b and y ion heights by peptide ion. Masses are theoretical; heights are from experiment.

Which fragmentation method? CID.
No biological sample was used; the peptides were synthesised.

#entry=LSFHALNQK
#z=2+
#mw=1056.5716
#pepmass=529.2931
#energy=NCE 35
#peak_mz, Relative intensity, Annotation
201.123, 3, b2
243.129, 2, b4^2+
275.171, 5, y2
278.648, 1, b5^2+
287.171, 1, y5^2+
335.190, 1, b6^2+
348.192, 1, b3
355.701, 52, y6^2+
389.214, 27, y3
392.211, 1, b7^2+
429.235, 100, y7^2+
456.240, 3, b8^2+
472.751, 72, y8^2+
485.251, 23, b4
502.298, 38, y4
556.288, 25, b5
573.336, 74, y5
669.372, 27, b6
710.394, 56, y6
783.415, 14, b7
857.463, 20, y7
911.473, 19, b8
944.495, 6, y8

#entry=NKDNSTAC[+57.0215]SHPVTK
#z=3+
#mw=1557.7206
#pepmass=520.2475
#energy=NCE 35
#peak_mz, Relative intensity, Annotation
243.145, 7, b2
248.160, 4, y2
280.127, 2, b5^2+
291.174, 3, y5^2+
334.690, 12, y6^2+
347.229, 3, y3
358.172, 11, b3
444.282, 32, y4
446.185, 7, b8^2+
450.224, 13, y8^2+
489.701, 9, b9^2+
500.748, 8, y9^2+
544.264, 18, y10^2+
558.230, 11, b10^2+
559.247, 8, b5
581.341, 19, y5
601.285, 28, y11^2+
606.757, 10, b11^2+
656.291, 6, b12^2+
658.799, 100, y12^2+
668.373, 18, y6
706.815, 34, b13^2+
722.846, 4, y13^2+
731.332, 4, b7
828.403, 22, y7
891.362, 2, b8
899.440, 11, y8
978.395, 1, b9

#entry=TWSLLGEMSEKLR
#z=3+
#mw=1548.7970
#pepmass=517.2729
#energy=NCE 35
#peak_mz, Relative intensity, Annotation
175.119, 1, y1
208.653, 1, y3^2+
273.174, 1, y4^2+
288.134, 15, b2
288.203, 15, y2
316.690, 1, y5^2+
375.166, 1, b3
382.210, 3, y6^2+
446.731, 1, y7^2+
475.242, 7, y8^2+
488.250, 1, b4
531.784, 7, y9^2+
545.341, 1, y4
588.326, 6, y10^2+
601.334, 1, b5
631.808, 100, b11^2+
631.842, 100, y11^2+
632.373, 100, y5
658.356, 1, b6
688.350, 1, b12^2+
724.882, 3, y12^2+
763.413, 1, y6
787.398, 1, b7
892.456, 1, y7
918.439, 1, b8
949.477, 1, y8
1005.471, 1, b9
1062.561, 1, y9
1134.514, 1, b10
1262.609, 1, b11
1262.677, 1, y11

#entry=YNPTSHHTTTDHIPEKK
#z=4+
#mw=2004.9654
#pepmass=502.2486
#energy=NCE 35
#peak_mz, Relative intensity, Annotation
147.113, 1, y1
205.467, 1, y5^3+
251.154, 2, y6^3+
251.155, 2, y4^2+
275.208, 6, y2
278.114, 17, b2
289.496, 1, y7^3+
307.697, 1, y5^2+
313.475, 1, b8^3+
323.178, 1, y8^3+
347.158, 1, b9^3+
350.656, 1, b6^2+
375.166, 1, b3
376.227, 3, y6^2+
380.840, 1, b10^3+
390.544, 1, y10^3+
404.250, 1, y3
419.183, 1, b11^3+
419.186, 1, b7^2+
436.230, 1, y11^3+
464.869, 4, b12^3+
469.709, 1, b8^2+
476.214, 1, b4
484.264, 2, y8^2+
502.564, 1, b13^3+
510.927, 1, y13^3+
534.788, 1, y9^2+
534.915, 1, b14^3+
544.609, 1, y14^3+
563.246, 1, b5
576.960, 54, y15^3+
577.929, 100, b15^3+
585.312, 1, y10^2+
614.975, 5, y16^3+
620.627, 3, b16^3+
628.271, 3, b11^2+
653.841, 1, y11^2+
696.800, 21, b12^2+
700.305, 1, b6
722.371, 1, y12^2+
751.446, 1, y6
753.342, 3, b13^2+
765.887, 1, y13^2+
801.868, 1, b14^2+
816.410, 1, y14^2+
837.364, 1, b7
866.390, 1, b15^2+
866.473, 1, y7
967.521, 1, y8
1039.459, 1, b9
1068.568, 1, y9
1140.507, 1, b10
1255.534, 1, b11

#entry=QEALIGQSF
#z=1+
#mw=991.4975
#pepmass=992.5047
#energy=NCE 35
#peak_mz, Relative intensity, Annotation
329.146, 12, b3
381.177, 13, y3
438.198, 12, y4
442.230, 34, b4
551.282, 77, y5
555.314, 77, b5
612.335, 27, b6
664.366, 43, y6
735.404, 44, y7
740.394, 100, b7
827.426, 79, b8
864.446, 3, y8

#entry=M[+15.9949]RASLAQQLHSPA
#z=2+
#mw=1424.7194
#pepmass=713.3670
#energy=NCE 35
#peak_mz, Relative intensity, Annotation
274.140, 2, y3
304.144, 1, b2
323.671, 1, b6^2+
375.181, 1, b3
387.700, 1, b7^2+
411.199, 3, y4
426.222, 1, y8^2+
451.729, 1, b8^2+
462.213, 1, b4
508.271, 4, b9^2+
524.283, 2, y5
526.280, 1, y10^2+
575.297, 2, b5
576.801, 23, b10^2+
620.317, 100, b11^2+
646.334, 5, b6
652.341, 3, y6
668.843, 15, b12^2+
774.393, 3, b7
780.400, 1, y7
851.437, 1, y8
902.451, 4, b8
964.521, 1, y9
1015.535, 17, b9
1051.553, 1, y10
1122.590, 1, y11
1152.594, 7, b10
1239.626, 5, b11
1278.691, 1, y12

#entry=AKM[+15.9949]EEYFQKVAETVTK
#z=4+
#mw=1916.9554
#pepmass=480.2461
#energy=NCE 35
#peak_mz, Relative intensity, Annotation
147.113, 4, y1
174.091, 1, b3^2+
174.118, 1, y3^2+
200.139, 5, b2
224.642, 6, y4^2+
238.612, 4, b4^2+
248.160, 6, y2
289.163, 5, y5^2+
292.511, 2, y8^3+
303.134, 24, b5^2+
324.682, 3, y6^2+
335.198, 4, y9^3+
347.175, 13, b3
347.229, 13, y3
374.216, 6, y7^2+
384.220, 16, y10^3+
384.665, 46, b6^2+
391.187, 4, b9^3+
424.209, 9, b10^3+
438.263, 6, y8^2+
438.575, 47, y11^3+
448.277, 39, y4
458.199, 34, b7^2+
476.217, 1, b4
502.293, 37, y9^2+
522.229, 5, b8^2+
524.585, 2, b13^3+
524.603, 2, y13^3+
573.615, 9, y14^3+
575.827, 100, y10^2+
577.319, 22, y5
586.276, 13, b9^2+
591.291, 5, b15^3+
605.260, 31, b5
616.313, 15, y15^3+
635.810, 9, b10^2+
648.356, 30, y6
657.359, 88, y11^2+
671.329, 13, b11^2+
721.880, 3, y12^2+
735.850, 8, b12^2+
747.425, 5, y7
768.323, 17, b6
786.374, 8, b13^2+
786.401, 8, y13^2+
835.908, 1, b14^2+
859.919, 1, y14^2+
875.520, 2, y8
886.432, 1, b15^2+
915.392, 1, b7
1003.578, 1, y9
1043.450, 2, b8
1171.545, 1, b9

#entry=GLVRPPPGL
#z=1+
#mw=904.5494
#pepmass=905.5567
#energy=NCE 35
#peak_mz, Relative intensity, Annotation
270.181, 2, b3
286.176, 11, y3
383.229, 38, y4
426.282, 100, b4
480.282, 67, y5
523.335, 3, b5
620.388, 1, b6
636.383, 5, y6
717.441, 1, b7
735.451, 4, y7
774.462, 27, b8

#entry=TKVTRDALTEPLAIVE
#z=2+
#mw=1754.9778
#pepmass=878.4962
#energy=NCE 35
#peak_mz, Relative intensity, Annotation
247.129, 1, y2
329.218, 1, b3
360.213, 1, y3
430.266, 1, b4
431.250, 1, y4
443.261, 1, b8^2+
493.785, 1, b9^2+
544.334, 1, y5
558.306, 1, b10^2+
586.367, 4, b5
606.833, 1, b11^2+
641.387, 26, y6
663.375, 6, b12^2+
663.867, 4, y12^2+
698.893, 69, b13^2+
701.394, 11, b6
714.391, 1, y13^2+
755.435, 95, b14^2+
770.429, 8, y7
772.431, 9, b7
804.970, 100, b15^2+
827.972, 1, y15^2+
871.477, 1, y8
885.515, 12, b8
984.561, 4, y9
986.563, 14, b9
1055.598, 4, y10
1115.605, 60, b10
1170.625, 1, y11
1212.658, 1, b11
1325.742, 10, b12
1326.726, 4, y12
1396.779, 9, b13
1427.774, 2, y13
1509.864, 4, b14
1526.842, 2, y14
1608.932, 1, b15

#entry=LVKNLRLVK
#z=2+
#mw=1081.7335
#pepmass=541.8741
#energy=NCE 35
#peak_mz, Relative intensity, Annotation
213.160, 7, b2
228.152, 3, b4^2+
246.181, 4, y2
258.187, 1, y4^2+
341.255, 5, b3
359.265, 3, y3
362.745, 8, b6^2+
371.750, 9, y6^2+
419.287, 5, b7^2+
435.798, 100, y7^2+
455.298, 26, b4
468.821, 27, b8^2+
485.332, 26, y8^2+
515.366, 12, y4
568.382, 4, b5
628.450, 12, y5
724.483, 32, b6
742.493, 47, y6
837.567, 5, b7
870.588, 28, y7
936.635, 34, b8
969.657, 1, y8

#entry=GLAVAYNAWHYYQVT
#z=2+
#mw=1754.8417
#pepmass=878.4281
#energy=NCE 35
#peak_mz, Relative intensity, Annotation
341.218, 1, b4
347.193, 2, y3
412.255, 1, b5
510.256, 1, y4
534.251, 1, y8^2+
542.272, 1, b10^2+
575.319, 1, b6
591.272, 1, y9^2+
623.804, 2, b11^2+
673.319, 1, y5
689.362, 1, b7
705.336, 13, b12^2+
708.323, 1, y11^2+
760.399, 5, b8
769.365, 85, b13^2+
793.375, 1, y13^2+
810.378, 10, y6
818.899, 100, b14^2+
849.917, 6, y14^2+
946.478, 3, b9
996.457, 1, y7
1067.495, 1, y8
1083.537, 3, b10
1181.537, 1, y9
1246.600, 5, b11
1344.601, 1, y10
1409.664, 12, b12
1415.638, 1, y11
1514.706, 1, y12
1537.722, 6, b13
1636.791, 1, b14

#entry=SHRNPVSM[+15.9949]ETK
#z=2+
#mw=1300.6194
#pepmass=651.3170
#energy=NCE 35
#peak_mz, Relative intensity, Annotation
225.098, 7, b2
248.160, 51, y2
346.185, 4, b6^2+
377.203, 3, y3
381.199, 39, b3
461.221, 9, y8^2+
463.219, 7, b8^2+
495.242, 33, b4
524.238, 5, y4
527.740, 23, b9^2+
539.271, 2, y9^2+
578.264, 65, b10^2+
592.295, 21, b5
607.801, 20, y10^2+
611.271, 100, y5
691.363, 62, b6
710.339, 7, y6
778.395, 10, b7
807.392, 23, y7
921.435, 25, y8
925.431, 18, b8
1054.474, 74, b9
1077.536, 3, y9
1155.521, 12, b10